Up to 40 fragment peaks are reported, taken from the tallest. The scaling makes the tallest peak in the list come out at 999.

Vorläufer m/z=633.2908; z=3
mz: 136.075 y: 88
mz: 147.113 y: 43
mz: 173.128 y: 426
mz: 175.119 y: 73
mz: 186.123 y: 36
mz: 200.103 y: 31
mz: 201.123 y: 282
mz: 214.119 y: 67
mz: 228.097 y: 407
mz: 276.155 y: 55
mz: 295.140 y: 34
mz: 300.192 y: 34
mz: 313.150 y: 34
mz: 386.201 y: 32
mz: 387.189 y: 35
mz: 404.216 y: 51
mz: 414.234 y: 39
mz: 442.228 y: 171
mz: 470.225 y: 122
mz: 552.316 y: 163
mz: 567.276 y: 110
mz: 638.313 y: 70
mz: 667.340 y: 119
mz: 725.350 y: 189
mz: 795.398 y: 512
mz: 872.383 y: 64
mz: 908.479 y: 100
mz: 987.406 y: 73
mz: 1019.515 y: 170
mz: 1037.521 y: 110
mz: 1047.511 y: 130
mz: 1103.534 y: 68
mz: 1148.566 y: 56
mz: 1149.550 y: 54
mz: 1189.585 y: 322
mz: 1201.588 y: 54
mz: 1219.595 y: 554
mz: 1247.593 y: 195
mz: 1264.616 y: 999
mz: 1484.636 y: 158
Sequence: TVVNPSQANDM(+15.99)SAYQEK
Assignment confidence: 99%
PTMs: oxidation on M11
Theoretical neutral mass: 1896.8524 Da
Bonds covered: 11 of 16
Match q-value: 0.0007
Protein: Ppx/GppA phosphatase family protein (SAMN05444388_10119, A0A1M5FMY7)
Stretches of unproven order: T1-V2, P5-N9
Ions assigned:
* 136.075 = imm. Y
* 147.113 = y1
* 173.128 = a2
* 201.123 = b2
* 276.155 = y2
* 295.140 = int PSQ-H2O
* 300.192 = b3
* 313.150 = int PSQ
* 386.201 = y3-H2O
* 387.189 = y3-NH3
* 404.216 = y3
* 414.234 = b4
* 567.276 = y4
* 638.313 = y5
* 725.350 = y6
* 872.383 = y7
* 987.406 = y8
* 1484.636 = y13

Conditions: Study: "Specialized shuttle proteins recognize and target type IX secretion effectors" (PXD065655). Organism: Flavobacterium johnsoniae. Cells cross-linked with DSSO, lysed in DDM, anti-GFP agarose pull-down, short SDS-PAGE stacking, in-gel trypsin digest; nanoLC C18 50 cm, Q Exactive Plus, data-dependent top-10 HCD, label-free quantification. Sample conditions: strain: CJ1827 (streptomycin-resistant derivative of ATCC 17061); material: cell lysate; medium: Casitone Yeast Extract (CYE); extract: anti-GFP co-immunoprecipitation after DSSO cross-linking. Cleavage enzyme: trypsin. MS/MS acquired on Q Exactive Plus. Charge deconvolution was applied to those fragments whose charge was readable.